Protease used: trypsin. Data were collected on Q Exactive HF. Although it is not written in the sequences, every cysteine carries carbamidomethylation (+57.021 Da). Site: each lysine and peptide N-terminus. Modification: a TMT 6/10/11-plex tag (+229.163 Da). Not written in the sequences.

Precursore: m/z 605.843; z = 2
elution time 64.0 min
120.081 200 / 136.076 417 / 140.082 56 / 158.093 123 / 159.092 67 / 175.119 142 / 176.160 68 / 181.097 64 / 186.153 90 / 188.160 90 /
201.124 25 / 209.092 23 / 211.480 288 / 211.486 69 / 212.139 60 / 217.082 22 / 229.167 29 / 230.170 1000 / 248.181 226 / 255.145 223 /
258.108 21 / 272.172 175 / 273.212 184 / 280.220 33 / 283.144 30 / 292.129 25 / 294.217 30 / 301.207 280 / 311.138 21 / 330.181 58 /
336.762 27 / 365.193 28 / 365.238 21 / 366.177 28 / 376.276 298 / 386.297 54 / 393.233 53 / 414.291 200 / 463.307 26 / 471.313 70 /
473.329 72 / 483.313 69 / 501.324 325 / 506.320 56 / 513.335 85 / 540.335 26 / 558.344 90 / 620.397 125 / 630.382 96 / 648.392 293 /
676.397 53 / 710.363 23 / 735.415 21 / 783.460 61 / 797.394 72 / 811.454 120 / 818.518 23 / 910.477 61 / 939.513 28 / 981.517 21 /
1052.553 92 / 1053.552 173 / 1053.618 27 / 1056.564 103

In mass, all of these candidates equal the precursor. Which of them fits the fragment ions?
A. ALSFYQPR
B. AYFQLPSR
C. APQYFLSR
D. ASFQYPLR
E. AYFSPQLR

A; ALSFYQPR. Matched b and y fragment ions: 11 for A, 3 for B, 3 for C, 3 for D and 3 for E.

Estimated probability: 0.99
Labelled peaks: y1+ 175.119, y2+ 272.172, y5+ 710.363, y6+ 797.394, y7+ 910.477, b1+ 301.207, b2+ 414.291, b3+ 501.324, b4+ 648.392, b5+ 811.454, b6+ 939.513, y1-NH3+ 158.093, y2-NH3+ 255.145, b3-H2O+ 483.313, b4-H2O+ 630.382, a1+ 273.212, a2+ 386.297, a3+ 473.329, a4+ 620.397, a5+ 783.460, int LS 201.124, int FY-CO 283.144, int YQ 292.129, int FY 311.138, imm. F 120.081, imm. Y 136.076, intact tag 230.170